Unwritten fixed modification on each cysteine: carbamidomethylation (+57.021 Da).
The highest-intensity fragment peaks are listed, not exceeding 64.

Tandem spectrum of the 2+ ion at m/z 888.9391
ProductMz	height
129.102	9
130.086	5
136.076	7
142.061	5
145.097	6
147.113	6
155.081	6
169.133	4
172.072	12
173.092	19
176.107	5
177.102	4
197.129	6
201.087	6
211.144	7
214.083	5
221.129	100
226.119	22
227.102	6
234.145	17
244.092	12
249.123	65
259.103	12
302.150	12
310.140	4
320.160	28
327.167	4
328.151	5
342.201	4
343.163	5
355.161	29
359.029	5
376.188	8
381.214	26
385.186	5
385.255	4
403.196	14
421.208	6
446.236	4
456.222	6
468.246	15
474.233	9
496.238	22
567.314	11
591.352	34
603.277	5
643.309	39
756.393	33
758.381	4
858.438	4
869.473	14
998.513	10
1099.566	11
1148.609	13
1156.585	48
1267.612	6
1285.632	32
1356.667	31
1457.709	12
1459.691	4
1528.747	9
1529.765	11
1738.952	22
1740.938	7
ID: TFATAEGTEILFDFSK (0.99)
PTMs: none
Molecular formula: C82H121N17O27
Monoisotopic mass: 1775.8618 Da
Explained intensity: 67%
Backbone bonds with an ion: 14 of 15
From protein: Glucose-6-phosphate isomerase (BJF96_g3592, A0AA44WLP7)
Position in protein: 43-58
Protein's organism: Verticillium dahliae
Neutral mass: 1775.864 Da
Stretches of unproven order: T1-F2
Labelled peaks:
  129.102 y1-H2O+
  130.086 y1-NH3+
  145.097 int. AT-CO
  147.113 y1+
  155.081 int. AT-H2O
  173.092 int. AT
  201.087 int. AE
  221.129 a2+
  234.145 y2+
  249.123 b2+
  302.150 b3-H2O+
  320.160 b3+
  376.188 int. LFD
  381.214 y3+
  403.196 b4-H2O+
  421.208 b4+
  474.233 b5-H2O+
  496.238 y4+
  603.277 b6-H2O+
  643.309 y5+
  756.393 y6+
  869.473 y7+
  998.513 y8+
  1099.566 y9+
  1156.585 y10+
  1267.612 y11-H2O+
  1285.632 y11+
  1356.667 y12+
  1457.709 y13+
  1528.747 y14+

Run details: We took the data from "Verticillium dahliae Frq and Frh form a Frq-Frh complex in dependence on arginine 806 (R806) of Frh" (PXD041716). The biological material was derived from Verticillium dahliae JR2. Experimental condition: strain: JR2; material: mycelium; medium: simulated xylem medium; time: 2 days; extract: GFP pull-down eluate. Protease for the digest: trypsin. The spectra were recorded on Q Exactive HF. Fragment peaks have been charge-reduced to 1+ wherever their charge could be determined.